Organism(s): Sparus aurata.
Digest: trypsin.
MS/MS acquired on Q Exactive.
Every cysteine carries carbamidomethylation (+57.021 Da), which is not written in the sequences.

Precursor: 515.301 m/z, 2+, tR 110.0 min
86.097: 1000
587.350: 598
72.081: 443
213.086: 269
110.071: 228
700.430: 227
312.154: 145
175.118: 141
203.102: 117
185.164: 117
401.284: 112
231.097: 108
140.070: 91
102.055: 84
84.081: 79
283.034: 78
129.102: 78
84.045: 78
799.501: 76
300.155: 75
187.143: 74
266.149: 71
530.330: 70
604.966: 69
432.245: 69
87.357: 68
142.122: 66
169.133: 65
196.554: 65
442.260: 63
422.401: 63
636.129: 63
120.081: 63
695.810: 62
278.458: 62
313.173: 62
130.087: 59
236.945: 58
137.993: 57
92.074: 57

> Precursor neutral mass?
Subtract 1.00728 from the m/z and multiply the result by 2: 1028.587 Da.

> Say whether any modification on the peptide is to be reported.
None.

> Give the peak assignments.
175.118: y1 | 401.284: y3 | 530.330: y4 | 587.350: y5 | 700.430: y6 | 799.501: y7 | 231.097: b2 | 442.260: y8-NH3++ | 213.086: b2-H2O | 312.154: b3-H2O | 102.055: a1 | 203.102: a2 | 300.155: int. LGE | 72.081: imm V | 84.045: imm E-H2O | 86.097: imm L/I

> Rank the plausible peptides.
ETVLGELLR
Certainty: very strong
Could also be: none

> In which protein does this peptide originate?
V-type proton ATPase subunit G (ATP6V1G1, A0A671W205), residues 93 to 101.

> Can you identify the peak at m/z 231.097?
The peak at m/z 231.097 belongs to b2, i.e. the first 2 residues (ET), charge 1+.

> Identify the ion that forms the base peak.
Assignment for m/z 86.097: imm L/I, i.e. the immonium ion of leucine or isoleucine.